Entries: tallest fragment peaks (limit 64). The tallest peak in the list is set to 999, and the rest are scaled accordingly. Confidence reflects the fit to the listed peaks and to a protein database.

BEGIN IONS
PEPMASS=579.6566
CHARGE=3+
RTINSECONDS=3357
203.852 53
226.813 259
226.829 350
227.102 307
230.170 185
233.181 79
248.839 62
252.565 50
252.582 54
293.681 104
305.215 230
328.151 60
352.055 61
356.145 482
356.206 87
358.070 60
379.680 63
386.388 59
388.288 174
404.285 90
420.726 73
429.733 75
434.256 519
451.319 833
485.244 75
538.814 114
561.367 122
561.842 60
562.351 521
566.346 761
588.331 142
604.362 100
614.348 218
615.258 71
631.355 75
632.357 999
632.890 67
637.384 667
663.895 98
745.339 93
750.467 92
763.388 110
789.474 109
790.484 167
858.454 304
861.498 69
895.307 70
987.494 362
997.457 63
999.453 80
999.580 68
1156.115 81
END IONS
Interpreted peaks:
- y1+ +K(tmtpro), 451.319
- y2+ +D, 566.346
- y3+ +A, 637.384
- y4+ +I, 750.467
- b1+ +(tmtpro)-E, 434.256
- b3+ +PT, 632.357
- b5+ +PE, 858.454
- b6+ +E, 987.494
- y5-H2O+, 861.498
- b3-H2O+, 614.348
- a3+, 604.362
- internal PE, 227.102
- internal TPE, 328.151
- internal PEE, 356.145
- tag ion, 305.215
Candidate: (tmtpro)-EPTPEEIADK(tmtpro)
Conf.: almost certain, 99%
Also possible: nothing close
Modified residues: a TMTpro tag on the N-terminus and a TMTpro tag on K10
Theoretical neutral mass: 1735.9489 Da
Source protein: RNA polymerase sigma factor SigA (rpoD, Q6MR57)
Position in protein: 473-482
Protein's organism: Bdellovibrio bacteriovorus
Residues the ladder does not order: P2-T3, P4-E5

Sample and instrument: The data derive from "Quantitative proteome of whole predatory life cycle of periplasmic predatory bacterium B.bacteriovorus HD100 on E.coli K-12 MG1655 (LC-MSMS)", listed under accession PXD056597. The sample was obtained from Bdellovibrio bacteriovorus HD100. Sample conditions: strain: HD100 and K-12 MG1655; material: cell pellet; genotype: wild type; medium: Ca/HEPES buffer. Digest: trypsin. MS/MS acquired on Orbitrap Fusion Lumos.